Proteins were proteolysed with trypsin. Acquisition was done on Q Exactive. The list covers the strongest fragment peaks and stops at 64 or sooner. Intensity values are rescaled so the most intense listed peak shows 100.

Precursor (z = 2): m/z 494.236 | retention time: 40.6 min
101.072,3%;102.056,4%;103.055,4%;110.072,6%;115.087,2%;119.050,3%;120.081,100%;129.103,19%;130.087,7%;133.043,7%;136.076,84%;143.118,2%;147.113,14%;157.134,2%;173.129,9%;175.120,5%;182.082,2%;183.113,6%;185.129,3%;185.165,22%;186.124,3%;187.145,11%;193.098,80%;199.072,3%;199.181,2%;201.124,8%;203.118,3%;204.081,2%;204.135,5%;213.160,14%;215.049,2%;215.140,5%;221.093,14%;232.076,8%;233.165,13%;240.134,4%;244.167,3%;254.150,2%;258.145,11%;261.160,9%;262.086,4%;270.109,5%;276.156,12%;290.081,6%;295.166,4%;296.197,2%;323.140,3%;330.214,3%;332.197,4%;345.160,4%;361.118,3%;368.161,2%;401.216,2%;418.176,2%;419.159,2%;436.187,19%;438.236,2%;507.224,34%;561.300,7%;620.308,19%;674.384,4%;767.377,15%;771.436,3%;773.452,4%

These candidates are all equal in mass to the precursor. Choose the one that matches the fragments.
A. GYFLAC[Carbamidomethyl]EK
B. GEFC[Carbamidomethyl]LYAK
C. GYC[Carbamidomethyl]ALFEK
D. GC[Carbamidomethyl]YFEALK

A = GYFLAC[Carbamidomethyl]EK. Number of matched b and y ions: 8 for A, 1 for B, 4 for C and 1 for D.

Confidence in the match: very high
Fragment matches: imm E (102.056), imm F (120.081), y1-18 (129.103), y1-17 (130.087), imm C(cam) (133.043), imm Y (136.076), y1 (147.113), internal LA-28 (157.134), internal LA (185.129), a2 (193.098), internal AC[Carbamidomethyl]-28 (204.081), b2 (221.093), internal AC[Carbamidomethyl] (232.076), internal FL-28 (233.165), y2-18 (258.145), internal FL (261.160), internal C[Carbamidomethyl]E-28 (262.086), y2 (276.156), internal C[Carbamidomethyl]E (290.081), internal FLA (332.197), internal LAC[Carbamidomethyl] (345.160), internal AC[Carbamidomethyl]E (361.118), b3 (368.161), y3-18 (418.176), y3-17 (419.159), y3 (436.187), y4 (507.224), y5 (620.308), y6 (767.377)